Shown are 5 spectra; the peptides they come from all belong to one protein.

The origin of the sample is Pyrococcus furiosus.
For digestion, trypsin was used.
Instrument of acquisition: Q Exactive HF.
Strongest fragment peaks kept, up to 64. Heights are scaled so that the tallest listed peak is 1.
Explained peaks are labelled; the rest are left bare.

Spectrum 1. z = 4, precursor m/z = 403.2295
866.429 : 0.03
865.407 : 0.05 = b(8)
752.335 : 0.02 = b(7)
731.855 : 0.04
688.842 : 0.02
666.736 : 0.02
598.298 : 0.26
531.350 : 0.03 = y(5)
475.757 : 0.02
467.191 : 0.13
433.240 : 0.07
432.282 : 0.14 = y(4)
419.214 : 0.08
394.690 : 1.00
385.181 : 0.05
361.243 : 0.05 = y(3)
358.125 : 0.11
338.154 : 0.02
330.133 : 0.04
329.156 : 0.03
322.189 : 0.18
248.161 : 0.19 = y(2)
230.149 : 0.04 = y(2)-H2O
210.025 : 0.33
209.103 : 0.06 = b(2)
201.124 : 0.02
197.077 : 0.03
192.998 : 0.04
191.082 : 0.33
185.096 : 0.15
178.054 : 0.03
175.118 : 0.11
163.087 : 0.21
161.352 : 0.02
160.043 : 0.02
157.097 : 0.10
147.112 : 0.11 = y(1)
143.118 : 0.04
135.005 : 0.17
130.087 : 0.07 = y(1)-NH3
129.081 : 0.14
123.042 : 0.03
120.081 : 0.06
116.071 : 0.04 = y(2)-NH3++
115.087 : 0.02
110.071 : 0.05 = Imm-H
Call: AHKENDGLITVALTK
Match confidence: very strong, 99%

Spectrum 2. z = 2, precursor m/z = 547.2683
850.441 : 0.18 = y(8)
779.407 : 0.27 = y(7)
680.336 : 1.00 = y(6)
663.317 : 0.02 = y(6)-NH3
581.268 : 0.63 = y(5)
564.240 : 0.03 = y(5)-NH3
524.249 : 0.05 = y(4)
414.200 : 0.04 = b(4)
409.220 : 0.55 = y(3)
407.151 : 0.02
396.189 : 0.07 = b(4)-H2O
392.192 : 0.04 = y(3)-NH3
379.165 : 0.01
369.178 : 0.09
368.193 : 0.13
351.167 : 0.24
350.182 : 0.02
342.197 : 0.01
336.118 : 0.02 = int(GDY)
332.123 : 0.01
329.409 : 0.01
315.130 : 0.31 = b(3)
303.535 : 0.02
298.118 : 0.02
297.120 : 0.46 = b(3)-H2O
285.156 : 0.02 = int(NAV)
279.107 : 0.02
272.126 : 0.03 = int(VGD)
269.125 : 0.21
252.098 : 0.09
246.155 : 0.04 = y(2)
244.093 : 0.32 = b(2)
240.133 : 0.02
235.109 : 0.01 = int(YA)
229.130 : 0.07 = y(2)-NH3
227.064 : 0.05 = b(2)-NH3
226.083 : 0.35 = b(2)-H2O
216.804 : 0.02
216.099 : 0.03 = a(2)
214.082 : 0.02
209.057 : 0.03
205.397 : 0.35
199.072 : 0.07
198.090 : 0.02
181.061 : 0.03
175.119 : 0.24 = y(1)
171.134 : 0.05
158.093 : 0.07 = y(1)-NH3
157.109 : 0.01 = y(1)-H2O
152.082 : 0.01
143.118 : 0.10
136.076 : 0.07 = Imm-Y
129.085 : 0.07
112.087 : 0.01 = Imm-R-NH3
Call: ENAVVGDYAR
Match confidence: very strong, 99%

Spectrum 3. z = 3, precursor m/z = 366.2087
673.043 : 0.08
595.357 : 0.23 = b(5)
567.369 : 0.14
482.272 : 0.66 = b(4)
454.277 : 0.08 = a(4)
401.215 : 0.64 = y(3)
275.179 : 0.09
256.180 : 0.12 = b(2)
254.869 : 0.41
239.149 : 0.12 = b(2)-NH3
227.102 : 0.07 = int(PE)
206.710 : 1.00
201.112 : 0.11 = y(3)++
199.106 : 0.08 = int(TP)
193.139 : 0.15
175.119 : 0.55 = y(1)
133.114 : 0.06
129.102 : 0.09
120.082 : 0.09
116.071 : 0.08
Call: VRPELTPER
Match confidence: very strong, 99%

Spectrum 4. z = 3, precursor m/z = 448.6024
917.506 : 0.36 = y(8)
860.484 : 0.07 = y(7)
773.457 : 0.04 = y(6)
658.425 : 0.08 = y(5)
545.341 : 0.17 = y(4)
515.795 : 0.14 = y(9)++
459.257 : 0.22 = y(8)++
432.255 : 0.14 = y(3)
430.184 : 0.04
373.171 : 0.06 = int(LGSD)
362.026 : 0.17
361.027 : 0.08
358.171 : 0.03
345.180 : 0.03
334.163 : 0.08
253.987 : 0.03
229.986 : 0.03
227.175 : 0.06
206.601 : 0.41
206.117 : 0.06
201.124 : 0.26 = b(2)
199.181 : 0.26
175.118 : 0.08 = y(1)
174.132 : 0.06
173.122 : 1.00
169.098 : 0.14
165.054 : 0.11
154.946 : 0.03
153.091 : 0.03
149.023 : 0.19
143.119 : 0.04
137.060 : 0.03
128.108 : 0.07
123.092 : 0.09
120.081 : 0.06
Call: SILLGSDIIKER
Match confidence: very strong, 99%

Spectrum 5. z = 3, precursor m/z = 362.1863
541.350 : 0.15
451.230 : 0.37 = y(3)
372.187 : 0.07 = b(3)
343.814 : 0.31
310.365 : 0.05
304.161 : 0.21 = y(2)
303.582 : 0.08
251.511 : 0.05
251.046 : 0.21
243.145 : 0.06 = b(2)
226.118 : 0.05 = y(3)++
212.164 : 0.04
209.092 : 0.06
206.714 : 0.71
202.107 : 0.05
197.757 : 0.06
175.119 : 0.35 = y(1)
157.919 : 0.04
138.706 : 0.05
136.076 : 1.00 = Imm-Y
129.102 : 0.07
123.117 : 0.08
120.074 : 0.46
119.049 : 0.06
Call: NKEVYFER
Match confidence: very strong, 98%

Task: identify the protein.
NDP-sugar synthase (PFDSM3638_04350, A0A5C0XPC4).

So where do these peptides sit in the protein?
AHKENDGLITVALTK (121-135), NKEVYFER (186-193), SILLGSDIIKER (296-307), ENAVVGDYAR (329-338), VRPELTPER (372-380).

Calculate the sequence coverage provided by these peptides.
Of 413 residues, they cover 54 (13%).